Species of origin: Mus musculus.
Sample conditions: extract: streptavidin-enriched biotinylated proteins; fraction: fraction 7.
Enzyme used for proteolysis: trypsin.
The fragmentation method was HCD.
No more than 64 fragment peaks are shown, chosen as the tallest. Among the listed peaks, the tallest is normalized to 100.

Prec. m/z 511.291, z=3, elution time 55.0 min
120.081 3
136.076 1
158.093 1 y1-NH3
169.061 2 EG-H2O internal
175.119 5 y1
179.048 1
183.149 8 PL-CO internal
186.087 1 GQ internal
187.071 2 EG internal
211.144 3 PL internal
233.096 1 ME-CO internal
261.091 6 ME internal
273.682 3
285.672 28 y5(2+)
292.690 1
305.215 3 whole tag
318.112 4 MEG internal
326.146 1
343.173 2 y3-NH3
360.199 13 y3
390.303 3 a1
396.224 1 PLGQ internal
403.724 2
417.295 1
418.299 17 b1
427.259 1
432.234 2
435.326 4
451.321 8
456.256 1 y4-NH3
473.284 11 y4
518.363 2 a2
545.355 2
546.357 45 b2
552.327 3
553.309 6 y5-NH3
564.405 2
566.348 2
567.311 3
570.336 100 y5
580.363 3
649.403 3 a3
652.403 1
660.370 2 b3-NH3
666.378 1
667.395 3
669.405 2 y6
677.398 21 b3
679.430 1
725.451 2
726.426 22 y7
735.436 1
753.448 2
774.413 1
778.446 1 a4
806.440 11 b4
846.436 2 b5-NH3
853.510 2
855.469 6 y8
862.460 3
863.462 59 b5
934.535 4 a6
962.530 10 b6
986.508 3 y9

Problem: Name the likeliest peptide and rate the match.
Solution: {"[+304.2071]-LQMEGVPLGQR": "99%"}